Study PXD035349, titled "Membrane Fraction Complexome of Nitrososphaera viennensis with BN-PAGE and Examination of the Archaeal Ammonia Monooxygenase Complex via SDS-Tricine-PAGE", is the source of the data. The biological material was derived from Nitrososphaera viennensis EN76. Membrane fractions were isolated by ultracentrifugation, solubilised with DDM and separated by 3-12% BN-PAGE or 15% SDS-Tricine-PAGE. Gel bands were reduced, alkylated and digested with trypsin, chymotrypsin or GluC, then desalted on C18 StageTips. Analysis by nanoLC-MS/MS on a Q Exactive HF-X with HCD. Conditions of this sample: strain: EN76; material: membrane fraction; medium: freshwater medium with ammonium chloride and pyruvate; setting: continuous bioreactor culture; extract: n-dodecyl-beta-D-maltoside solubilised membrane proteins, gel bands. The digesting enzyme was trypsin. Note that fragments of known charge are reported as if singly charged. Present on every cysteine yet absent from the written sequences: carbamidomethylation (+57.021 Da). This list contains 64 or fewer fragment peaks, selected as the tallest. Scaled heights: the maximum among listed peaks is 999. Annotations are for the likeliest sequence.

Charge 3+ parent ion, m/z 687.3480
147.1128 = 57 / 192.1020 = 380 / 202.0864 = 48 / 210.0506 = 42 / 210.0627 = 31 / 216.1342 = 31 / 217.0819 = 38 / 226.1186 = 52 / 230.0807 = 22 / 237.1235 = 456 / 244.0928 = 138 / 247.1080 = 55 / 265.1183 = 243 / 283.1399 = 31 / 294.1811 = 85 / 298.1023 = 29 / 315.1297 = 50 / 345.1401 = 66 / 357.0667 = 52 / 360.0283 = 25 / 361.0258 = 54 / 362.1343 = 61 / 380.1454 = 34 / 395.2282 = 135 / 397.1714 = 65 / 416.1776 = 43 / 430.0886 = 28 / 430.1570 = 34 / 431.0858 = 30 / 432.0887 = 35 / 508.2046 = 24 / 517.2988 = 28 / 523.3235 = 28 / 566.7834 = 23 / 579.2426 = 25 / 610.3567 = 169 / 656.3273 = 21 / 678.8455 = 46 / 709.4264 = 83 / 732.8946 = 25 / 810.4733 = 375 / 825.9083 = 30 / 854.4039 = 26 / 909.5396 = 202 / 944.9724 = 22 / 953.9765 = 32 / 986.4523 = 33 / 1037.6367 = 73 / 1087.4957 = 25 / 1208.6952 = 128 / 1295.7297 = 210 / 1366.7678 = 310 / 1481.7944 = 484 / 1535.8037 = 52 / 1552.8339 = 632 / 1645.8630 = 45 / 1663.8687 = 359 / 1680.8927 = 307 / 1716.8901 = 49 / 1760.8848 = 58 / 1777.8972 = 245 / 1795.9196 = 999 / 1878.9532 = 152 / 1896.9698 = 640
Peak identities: 147.11 (y1); 216.13 (internal SK); 217.08 (internal TD); 237.12 (a2); 244.09 (internal DQ); 247.11 (b2-H2O); 265.12 (b2); 294.18 (y2); 315.13 (internal DQA); 345.14 (internal TDQ); 362.13 (b3-H2O); 380.15 (b3); 395.23 (y3); 416.18 (internal TDQA); 430.16 (internal DQAD); 508.20 (b4); 523.32 (y4); 579.24 (b5); 610.36 (y5); 709.43 (y6); 732.89 (y14-NH3^2); 810.47 (y7); 909.54 (y8); 1037.64 (y9); 1208.70 (y11); 1295.73 (y12); 1366.77 (y13); 1481.79 (y14); 1535.80 (y15-NH3); 1552.83 (y15); 1663.87 (y16-NH3); 1680.89 (y16); 1777.90 (y17-H2O); 1795.92 (y17); 1878.95 (y18-H2O); 1896.97 (y18)
Call: YTDQADASGNKVTVSKTFK
Confidence: 99%
Other candidates: nothing close
Modifications: none; Monoisotopic mass: 2059.0222 Da; Precursor mass error: -0.0 ppm; Share of listed intensity explained: 84%; Bond coverage: 17 of 18; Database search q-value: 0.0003; Taxon: Nitrososphaera viennensis